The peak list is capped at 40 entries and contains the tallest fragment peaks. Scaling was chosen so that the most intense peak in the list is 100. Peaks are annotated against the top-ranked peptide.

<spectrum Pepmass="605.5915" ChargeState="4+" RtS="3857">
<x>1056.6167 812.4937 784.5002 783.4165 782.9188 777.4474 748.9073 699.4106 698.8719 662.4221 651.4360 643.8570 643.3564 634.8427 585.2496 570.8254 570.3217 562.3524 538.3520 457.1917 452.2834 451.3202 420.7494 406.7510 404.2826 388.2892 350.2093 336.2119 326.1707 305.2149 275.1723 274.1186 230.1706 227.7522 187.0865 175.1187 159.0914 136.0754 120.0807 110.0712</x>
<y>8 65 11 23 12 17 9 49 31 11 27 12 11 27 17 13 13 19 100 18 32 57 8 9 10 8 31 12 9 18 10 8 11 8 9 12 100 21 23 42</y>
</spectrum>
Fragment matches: {"Imm-W": 159.0914, "y2": 538.3520, "b5": 812.4937, "y1": 451.3202, "b4": 699.4106, "Imm-H": 110.0712, "b10 2+": 698.8719, "b4 2+": 350.2093, "y3": 651.4360, "b9 2+": 634.8427, "b12-NH3 2+": 783.4165, "b3": 562.3524, "internal PTEE": 457.1917, "intact tag": 305.2149, "internal PTEEQ": 585.2496, "b8 2+ isotope": 570.8254, "b8 2+": 570.3217, "b12-H2O 2+": 782.9188, "a5": 784.5002, "b1": 404.2826, "b5 2+": 406.7510, "internal SW": 274.1186}
Top hit: (tmtpro)-VTGHIPTEEQVSWLSK(tmtpro) 99%
Modified residues: a TMTpro tag on the N-terminus and a TMTpro tag on K16
Molecular formula: C97[13C]14H177N23[15N]4O32
Cleavages seen: 10 of 15
Source protein: Citrate synthase, mitochondrial (CS, O75390)
Location: 124-139
Measured neutral mass: 2418.337 Da
Order not fixed by the main ion series: T2-G3, P6-E8, V11-W13

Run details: Sample origin: Homo sapiens. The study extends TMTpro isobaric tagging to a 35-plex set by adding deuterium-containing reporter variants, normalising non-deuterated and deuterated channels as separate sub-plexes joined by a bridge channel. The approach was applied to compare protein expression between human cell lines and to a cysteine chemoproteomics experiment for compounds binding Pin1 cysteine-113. Conditions of this sample: material: cells. The peptides come from proteins digested with trypsin. The peptide ions were fragmented by HCD.